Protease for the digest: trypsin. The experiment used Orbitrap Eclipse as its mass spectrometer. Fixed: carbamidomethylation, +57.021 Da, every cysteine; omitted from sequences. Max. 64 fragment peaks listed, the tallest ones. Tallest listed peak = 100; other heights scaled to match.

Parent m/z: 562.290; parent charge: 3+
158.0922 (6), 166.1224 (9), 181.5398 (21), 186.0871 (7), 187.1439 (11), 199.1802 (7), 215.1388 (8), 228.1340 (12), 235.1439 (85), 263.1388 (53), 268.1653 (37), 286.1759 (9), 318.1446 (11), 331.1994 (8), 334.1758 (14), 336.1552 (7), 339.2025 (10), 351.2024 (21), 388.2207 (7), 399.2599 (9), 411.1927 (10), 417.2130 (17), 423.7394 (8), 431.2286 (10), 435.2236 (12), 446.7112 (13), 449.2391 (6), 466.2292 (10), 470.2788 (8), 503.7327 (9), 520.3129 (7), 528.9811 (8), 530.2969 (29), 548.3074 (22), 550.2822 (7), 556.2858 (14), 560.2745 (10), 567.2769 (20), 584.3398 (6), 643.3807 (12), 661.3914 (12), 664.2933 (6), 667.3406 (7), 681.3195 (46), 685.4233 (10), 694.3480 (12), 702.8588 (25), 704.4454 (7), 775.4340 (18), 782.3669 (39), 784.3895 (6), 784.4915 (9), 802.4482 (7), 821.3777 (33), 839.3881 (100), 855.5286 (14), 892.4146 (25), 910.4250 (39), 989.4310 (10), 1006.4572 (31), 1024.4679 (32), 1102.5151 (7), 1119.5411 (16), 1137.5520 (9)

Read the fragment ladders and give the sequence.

The 3+ precursor ion, m/z 562.290, has neutral mass 1683.848 Da.

Reading the y ions from the C-terminus, with water plus a proton (19.018) as the start:
y 351.2024: +332.1846 = a stretch of undetermined residues
y 466.2292: +115.0268 = D
y 567.2769: +101.0477 = T
y 681.3195: +114.0426 = N
y 782.3669: +101.0474 = T
y 839.3881: +57.0212 = G
y 910.4250: +71.0369 = A
y 1024.4679: +114.0429 = N
y 1137.5520: +113.0841 = L/I
MH+ exceeds the last y ion by 547.30, corresponding to a stretch of undetermined residues

The b-ion series, read from the N-terminus, with a start of 1.007 (one proton):
b2 263.1388: +262.1315 = perhaps V + Y (order unknown)
b3 334.1758: +71.0370 = A
b4 435.2236: +101.0478 = T
b5 548.3074: +113.0838 = L/I
b6 661.3914: +113.0840 = L/I
b7 775.4340: +114.0426 = N

Together the steps give {262.1315}ATLLNAGTNTD{332.1846}, with each open stretch written as its mass. Mass does not tell L from I, so L stands for either.

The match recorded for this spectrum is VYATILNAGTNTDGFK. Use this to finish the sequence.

262.1315 Da is VY, whose residues add up to 262.132.
332.1846 Da is GFK, whose residues add up to 332.185.
Total: 1683.847 Da calculated, 1683.848 Da from the precursor.

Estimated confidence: 99%
Fragment assignments:
internal NA-CO	158.09
internal NA	186.09
internal TI-CO	187.14
internal TI	215.14
internal LN	228.13
a2	235.14
b2	263.14
internal ATI-H2O	268.17
internal ATI	286.18
internal YAT-H2O	318.14
b3	334.18
internal YAT	336.16
y3	351.20
internal ATIL	399.26
y8-H2O^2	411.19
b4-H2O	417.21
b4	435.22
y9-H2O^2	446.71
internal YATI	449.24
y4	466.23
y10-H2O^2	503.73
a5	520.31
b5-H2O	530.30
b5	548.31
precursor-H2O^3	556.29
y11-H2O^2	560.27
y5	567.28
b6-H2O	643.38
b6	661.39
y6-NH3	664.29
y13-H2O^2	667.34
y6	681.32
y14-H2O^2	702.86
b7	775.43
y7	782.37
y15-H2O^2	784.39
y8-H2O	821.38
y8	839.39
y9-H2O	892.41
y9	910.43
y10-H2O	1006.46
y10	1024.47
y11-H2O	1119.54
y11	1137.55